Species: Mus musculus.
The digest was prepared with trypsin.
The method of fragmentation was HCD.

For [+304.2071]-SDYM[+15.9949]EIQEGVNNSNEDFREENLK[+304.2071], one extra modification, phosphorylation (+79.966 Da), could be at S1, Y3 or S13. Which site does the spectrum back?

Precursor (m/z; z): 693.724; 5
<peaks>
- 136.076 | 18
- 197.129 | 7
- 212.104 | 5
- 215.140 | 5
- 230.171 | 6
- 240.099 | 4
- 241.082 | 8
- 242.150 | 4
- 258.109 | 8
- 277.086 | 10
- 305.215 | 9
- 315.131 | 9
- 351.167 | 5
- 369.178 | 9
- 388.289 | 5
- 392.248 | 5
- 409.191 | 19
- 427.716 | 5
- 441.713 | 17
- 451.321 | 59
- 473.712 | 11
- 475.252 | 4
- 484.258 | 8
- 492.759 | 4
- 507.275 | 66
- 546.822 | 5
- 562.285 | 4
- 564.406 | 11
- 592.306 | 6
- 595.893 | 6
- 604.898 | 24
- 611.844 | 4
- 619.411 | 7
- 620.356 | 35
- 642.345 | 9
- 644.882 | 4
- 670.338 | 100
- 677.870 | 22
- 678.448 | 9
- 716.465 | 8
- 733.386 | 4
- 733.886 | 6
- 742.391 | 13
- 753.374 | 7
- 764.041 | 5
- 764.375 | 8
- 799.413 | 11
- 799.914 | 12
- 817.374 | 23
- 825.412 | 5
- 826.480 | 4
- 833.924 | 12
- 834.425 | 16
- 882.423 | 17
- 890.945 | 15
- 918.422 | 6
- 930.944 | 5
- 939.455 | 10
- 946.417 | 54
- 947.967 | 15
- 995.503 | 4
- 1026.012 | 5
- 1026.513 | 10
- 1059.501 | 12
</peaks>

The ion evidence from b3 at 670.338, b4 at 817.374 and b5 at 946.417 matches a modified S13 and not a modification on Y3. S13 fits b2 at 507.275, b3 at 670.338 and b5 at 946.417; the alternative, S1, fails to. The residue carrying it is S13: [+304.2071]-SDYM[+15.9949]EIQEGVNNS[+79.9663]NEDFREENLK[+304.2071].

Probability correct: 0.99
Annotated peaks: 136.076 imm. Y, 240.099 int(QE-H2O), 242.150 int(IQ), 258.109 int(QE), 277.086 int(M[+15.9949]E), 305.215 tag ion, 315.131 int(QEG), 392.248 b1, 451.321 y1, 507.275 b2, 546.822 y6^2, 564.406 y2, 611.844 y7-NH3^2, 620.356 y7^2, 642.345 a3, 670.338 b3, 677.870 y8^2, 678.448 y3, 733.386 y9-H2O^2, 733.886 y9-H2O^2 13C, 742.391 y9^2, 753.374 b4-CH4SO, 799.413 y10^2, 799.914 y10^2 13C, 817.374 b4, 833.924 y11-H3PO4^2, 834.425 y11-H3PO4^2 13C, 882.423 b5-CH4SO, 890.945 y12-H3PO4^2, 918.422 a5, 946.417 b5, 947.967 y13-H3PO4^2, 995.503 b6-CH4SO, 1026.012 y15-H3PO4^2, 1026.513 y15-H3PO4^2 13C, 1059.501 b6